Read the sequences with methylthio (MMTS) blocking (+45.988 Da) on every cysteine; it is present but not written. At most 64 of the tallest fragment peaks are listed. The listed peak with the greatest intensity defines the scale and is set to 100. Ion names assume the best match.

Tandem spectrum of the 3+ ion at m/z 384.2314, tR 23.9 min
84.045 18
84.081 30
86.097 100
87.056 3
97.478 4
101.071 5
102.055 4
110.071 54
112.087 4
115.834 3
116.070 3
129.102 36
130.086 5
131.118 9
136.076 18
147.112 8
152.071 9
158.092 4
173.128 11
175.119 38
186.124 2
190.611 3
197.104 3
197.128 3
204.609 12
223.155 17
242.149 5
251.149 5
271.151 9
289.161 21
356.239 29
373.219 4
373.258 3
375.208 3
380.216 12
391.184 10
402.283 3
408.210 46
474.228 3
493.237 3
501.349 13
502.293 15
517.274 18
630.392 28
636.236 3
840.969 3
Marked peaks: 147.112: y_1 +K; 402.283: y_3 +VR; 501.349: y_4 +V; 630.392: y_5 +E; 271.151: b_2 +RN; 408.210: b_3 +H; 204.609: b_3²⁺; 375.208: b_6²⁺ +IEV; 129.102: y_1-H2O; 130.086: y_1-NH3; 391.184: b_3-NH3; 380.216: a_3; 223.155: HI-CO internal; 251.149: HI internal; 84.045: imm E-H2O; 84.081: imm K-NH3; 86.097: imm L/I; 87.056: imm N; 102.055: imm E; 110.071: imm H; 112.087: imm R-NH3
Best hit: RNHIEVVRK, 0.99
Modifications: none | Formula: C49H87N19O13 | Monoisotopic mass: 1149.6731 Da | Bonds covered: 6 of 8 | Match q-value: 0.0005 | Organism: Saccharomyces cerevisiae | Neutral mass: 1149.672 Da

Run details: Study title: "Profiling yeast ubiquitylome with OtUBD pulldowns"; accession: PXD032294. The material is from Saccharomyces cerevisiae. Sample conditions: material: whole cell lysate, affinity pulldown eluate; medium: YPD; time: mid-exponential phase. Protein cleavage by trypsin. The peptides were measured on Q Exactive.